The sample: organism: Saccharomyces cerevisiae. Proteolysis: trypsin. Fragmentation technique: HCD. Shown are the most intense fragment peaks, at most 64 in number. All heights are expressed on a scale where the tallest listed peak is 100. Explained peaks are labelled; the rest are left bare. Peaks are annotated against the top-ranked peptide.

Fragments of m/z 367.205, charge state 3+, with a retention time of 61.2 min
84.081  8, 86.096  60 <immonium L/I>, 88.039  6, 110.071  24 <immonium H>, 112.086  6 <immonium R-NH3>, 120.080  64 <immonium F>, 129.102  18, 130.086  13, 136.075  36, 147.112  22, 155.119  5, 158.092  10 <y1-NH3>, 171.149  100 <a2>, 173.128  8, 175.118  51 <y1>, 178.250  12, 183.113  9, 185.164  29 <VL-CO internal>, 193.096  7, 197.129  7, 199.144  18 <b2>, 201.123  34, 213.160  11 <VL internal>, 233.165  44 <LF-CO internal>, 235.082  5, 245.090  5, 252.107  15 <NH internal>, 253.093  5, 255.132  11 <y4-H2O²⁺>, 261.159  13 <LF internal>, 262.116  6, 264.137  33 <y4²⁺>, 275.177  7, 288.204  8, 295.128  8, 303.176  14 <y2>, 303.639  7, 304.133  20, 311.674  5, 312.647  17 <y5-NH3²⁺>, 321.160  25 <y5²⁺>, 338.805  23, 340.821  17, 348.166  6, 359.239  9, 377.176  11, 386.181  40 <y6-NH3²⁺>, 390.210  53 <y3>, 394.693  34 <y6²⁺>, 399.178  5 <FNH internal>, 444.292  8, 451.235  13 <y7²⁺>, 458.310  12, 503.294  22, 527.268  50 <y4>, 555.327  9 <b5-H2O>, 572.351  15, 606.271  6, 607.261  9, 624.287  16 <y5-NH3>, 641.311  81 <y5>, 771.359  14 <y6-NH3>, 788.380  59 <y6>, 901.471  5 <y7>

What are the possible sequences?
#1 VVLFNHSQR (99%)

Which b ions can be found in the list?
b2.

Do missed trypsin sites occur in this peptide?
Zero missed sites.